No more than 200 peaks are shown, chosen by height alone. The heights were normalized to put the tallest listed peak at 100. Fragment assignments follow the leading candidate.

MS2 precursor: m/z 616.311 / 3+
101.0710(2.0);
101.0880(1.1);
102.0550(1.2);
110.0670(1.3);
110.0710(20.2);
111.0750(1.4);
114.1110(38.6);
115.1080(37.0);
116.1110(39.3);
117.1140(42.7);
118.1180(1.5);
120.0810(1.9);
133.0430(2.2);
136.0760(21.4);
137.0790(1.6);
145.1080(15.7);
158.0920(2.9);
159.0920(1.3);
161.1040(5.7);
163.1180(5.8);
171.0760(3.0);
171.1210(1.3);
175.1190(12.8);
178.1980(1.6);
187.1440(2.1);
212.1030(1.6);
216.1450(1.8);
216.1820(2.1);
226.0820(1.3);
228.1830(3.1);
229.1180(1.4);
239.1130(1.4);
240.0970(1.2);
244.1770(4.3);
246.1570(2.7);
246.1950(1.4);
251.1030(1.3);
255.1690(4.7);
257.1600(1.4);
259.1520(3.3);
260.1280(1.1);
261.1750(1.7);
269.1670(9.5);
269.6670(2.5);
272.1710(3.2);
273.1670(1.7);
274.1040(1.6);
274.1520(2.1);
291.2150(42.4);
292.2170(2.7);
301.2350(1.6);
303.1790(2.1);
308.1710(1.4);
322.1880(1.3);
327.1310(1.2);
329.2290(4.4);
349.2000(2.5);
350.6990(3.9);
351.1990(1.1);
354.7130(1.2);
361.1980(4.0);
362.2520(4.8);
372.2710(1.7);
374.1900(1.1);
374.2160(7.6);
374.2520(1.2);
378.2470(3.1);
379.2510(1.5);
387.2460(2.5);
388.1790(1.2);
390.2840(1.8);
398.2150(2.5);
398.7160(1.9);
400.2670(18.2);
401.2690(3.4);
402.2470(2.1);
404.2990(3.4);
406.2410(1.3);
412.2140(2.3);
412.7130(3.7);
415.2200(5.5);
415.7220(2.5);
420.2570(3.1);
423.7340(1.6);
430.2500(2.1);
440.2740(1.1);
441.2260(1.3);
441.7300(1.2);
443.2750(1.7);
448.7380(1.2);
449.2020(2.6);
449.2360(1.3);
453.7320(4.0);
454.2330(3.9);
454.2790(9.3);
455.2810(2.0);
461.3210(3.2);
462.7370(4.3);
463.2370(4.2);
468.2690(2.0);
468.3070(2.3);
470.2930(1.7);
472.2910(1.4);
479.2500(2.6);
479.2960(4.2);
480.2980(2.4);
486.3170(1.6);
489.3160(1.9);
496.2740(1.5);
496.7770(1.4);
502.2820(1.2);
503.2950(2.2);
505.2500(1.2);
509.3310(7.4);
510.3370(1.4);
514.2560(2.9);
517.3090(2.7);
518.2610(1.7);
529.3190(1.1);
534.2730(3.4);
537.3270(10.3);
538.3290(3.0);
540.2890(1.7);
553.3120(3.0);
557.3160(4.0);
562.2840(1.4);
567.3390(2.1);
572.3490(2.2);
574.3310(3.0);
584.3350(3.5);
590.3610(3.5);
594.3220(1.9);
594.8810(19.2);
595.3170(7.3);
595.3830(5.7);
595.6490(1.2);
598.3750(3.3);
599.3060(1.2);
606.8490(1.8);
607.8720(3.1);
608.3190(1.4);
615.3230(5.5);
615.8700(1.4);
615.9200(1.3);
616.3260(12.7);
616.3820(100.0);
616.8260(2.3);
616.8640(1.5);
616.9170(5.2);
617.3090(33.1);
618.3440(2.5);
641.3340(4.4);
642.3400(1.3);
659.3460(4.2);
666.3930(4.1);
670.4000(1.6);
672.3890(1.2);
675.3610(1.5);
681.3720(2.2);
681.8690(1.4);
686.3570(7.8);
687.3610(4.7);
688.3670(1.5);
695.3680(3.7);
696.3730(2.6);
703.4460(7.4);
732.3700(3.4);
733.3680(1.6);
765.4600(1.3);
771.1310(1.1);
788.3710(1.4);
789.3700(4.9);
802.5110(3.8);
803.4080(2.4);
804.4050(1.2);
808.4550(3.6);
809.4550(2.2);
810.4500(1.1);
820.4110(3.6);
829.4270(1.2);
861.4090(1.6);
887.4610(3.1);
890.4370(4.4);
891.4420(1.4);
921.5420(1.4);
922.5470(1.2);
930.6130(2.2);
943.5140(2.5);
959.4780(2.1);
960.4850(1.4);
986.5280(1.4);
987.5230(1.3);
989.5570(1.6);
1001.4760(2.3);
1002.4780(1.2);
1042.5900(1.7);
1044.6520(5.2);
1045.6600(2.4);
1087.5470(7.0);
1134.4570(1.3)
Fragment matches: 291.2150 is y(1) +K[iTRAQ4plex], 454.2790 is y(2) +Y, 732.3700 is y(4) +DY, 803.4080 is y(5) +A, 890.4370 is y(6) +S, 216.1450 is b(1) +[iTRAQ4plex]-A, 329.2290 is b(2) +I, 400.2670 is b(3) +A, 537.3270 is b(4) +H, 269.1670 is b(4)++, 350.6990 is b(5)++ +Y, 829.4270 is b(6) +E, 415.2200 is b(6)++, 479.2500 is b(7)++ +Q, 1001.4760 is y(7)-NH3, 514.2560 is b(8)-NH3++, 301.2350 is a(2), 372.2710 is a(3), 509.3310 is a(4), 274.1040 is internal-SAD, 322.1880 is internal-IAH, 101.0710 is Q immonium, 102.0550 is E immonium, 110.0710 is H immonium, 136.0760 is Y immonium, 145.1080 is intact tag, 114.1110 is tag reporter, 115.1080 is tag reporter, 116.1110 is tag reporter, 117.1140 is tag reporter, 111.0750 is H immonium 13C, 118.1180 is tag reporter 13C, 137.0790 is Y immonium 13C, 269.6670 is b(4)++ 13C, 292.2170 is y(1) 13C, 351.1990 is b(5)++ 13C, 401.2690 is b(3) 13C, 415.7220 is b(6)++ 13C, 455.2810 is y(2) 13C, 510.3370 is a(4) 13C, 538.3290 is b(4) 13C, 733.3680 is y(4) 13C, 804.4050 is y(5) 13C, 891.4420 is y(6) 13C, 1002.4780 is y(7)-NH3 13C
Proposed sequence: [iTRAQ4plex]-AIAHYEQSADYYK[iTRAQ4plex] (confident, 99%)
Elemental formula: C79[13C]6H123N19[15N]2O25
Calculated mass: 1845.9141 Da
Intensity explained: 41%
Bonds covered: 11 of 12
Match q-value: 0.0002
Neutral mass: 1845.911 Da
Order taken from the database: D10-Y11

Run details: The sample under study is from Mus musculus. Sample details: material: sperm; itraq mix: Cmtm4 knockout and wild type. For digestion, trypsin was used. Measurements were performed with Q Exactive as the instrument.